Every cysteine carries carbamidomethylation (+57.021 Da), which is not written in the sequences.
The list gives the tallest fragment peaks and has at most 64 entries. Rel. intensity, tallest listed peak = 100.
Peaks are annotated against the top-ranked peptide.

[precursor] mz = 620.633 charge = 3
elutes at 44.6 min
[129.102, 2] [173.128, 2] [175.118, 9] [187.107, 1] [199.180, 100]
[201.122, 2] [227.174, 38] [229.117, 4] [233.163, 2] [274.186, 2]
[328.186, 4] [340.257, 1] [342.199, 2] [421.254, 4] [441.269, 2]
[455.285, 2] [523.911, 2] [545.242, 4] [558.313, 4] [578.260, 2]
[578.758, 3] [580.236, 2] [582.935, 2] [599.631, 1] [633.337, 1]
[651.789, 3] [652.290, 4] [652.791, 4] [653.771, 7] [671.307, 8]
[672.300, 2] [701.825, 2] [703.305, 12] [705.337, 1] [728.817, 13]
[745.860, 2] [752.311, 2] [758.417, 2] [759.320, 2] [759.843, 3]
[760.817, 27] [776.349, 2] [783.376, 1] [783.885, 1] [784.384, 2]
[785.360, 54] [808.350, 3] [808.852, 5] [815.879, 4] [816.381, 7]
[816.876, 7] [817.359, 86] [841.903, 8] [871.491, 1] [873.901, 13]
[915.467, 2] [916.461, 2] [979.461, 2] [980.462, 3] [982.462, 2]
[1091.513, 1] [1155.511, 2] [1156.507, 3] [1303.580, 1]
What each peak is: no assignments
Candidate: none found

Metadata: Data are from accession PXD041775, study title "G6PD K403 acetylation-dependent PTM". Biological source: Homo sapiens. Sample conditions: strain: HEK293T; material: immunoprecipitated Flag-tagged G6PD (gel band); extract: anti-Flag immunoprecipitation, in-gel tryptic digest. Proteolysis was carried out with trypsin. Acquired on Q Exactive with HCD.